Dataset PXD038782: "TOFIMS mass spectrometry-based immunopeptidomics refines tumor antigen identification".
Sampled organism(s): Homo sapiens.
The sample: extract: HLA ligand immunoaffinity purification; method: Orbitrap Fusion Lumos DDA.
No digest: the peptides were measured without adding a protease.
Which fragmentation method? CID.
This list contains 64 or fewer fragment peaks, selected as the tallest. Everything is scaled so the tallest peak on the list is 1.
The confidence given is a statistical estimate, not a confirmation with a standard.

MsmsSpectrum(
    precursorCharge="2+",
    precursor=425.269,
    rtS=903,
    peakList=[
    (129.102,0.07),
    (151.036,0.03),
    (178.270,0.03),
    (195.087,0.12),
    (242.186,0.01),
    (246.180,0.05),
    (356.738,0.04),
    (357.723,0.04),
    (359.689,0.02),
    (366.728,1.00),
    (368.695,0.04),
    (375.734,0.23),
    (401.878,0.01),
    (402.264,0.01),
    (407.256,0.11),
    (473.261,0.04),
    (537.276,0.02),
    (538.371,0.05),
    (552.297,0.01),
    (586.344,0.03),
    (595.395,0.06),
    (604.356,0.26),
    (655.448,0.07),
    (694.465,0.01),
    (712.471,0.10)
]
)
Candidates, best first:
#1 HGPKALKV [98%]
Modifications: none
Elemental formula: C39H68N12O9
Matched intensity: 73%
Organism: Homo sapiens
Precursor neutral mass: 848.523 Da
Residues whose order the peaks leave open: P3-L6
Labelled peaks: 195.087: b2, 242.186: LK internal, 246.180: y2, 356.738: y7(2+), 357.723: b7-H2O(2+), 366.728: b7(2+), 473.261: b5-H2O, 538.371: PKALK internal, 586.344: b6-H2O, 604.356: b6, 655.448: y6, 712.471: y7